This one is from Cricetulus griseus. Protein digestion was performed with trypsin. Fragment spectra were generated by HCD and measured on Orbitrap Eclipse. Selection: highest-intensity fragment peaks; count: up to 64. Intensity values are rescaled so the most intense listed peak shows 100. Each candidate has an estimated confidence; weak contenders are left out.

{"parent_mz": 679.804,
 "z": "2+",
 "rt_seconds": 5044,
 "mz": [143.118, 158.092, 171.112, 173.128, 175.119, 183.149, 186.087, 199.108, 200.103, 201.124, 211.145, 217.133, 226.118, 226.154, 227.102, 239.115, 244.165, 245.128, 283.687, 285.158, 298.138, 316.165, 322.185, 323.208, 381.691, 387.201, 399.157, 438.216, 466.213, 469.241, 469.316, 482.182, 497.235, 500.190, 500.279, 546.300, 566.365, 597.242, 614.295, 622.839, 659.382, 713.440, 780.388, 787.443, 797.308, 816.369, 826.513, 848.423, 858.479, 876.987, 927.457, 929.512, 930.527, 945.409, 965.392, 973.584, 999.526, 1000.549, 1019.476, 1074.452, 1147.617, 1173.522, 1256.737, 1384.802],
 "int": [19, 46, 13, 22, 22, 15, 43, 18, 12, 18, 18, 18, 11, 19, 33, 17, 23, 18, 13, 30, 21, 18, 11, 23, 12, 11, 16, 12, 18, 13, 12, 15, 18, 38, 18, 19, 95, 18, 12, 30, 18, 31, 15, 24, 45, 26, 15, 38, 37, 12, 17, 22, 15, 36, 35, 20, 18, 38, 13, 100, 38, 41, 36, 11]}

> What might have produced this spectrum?
NAVEECVYEFR, confident, 99%

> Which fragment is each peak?
a2 = 158.092 | y1 = 175.119 | b2 = 186.087 | b3 = 285.158 | y2 = 322.185 | y4 = 614.295 | y6 = 816.369 | y7 = 945.409 | y8 = 1074.452 | y9 = 1173.522

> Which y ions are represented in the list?
y1, y2, y4, y6, y7, y8 and y9.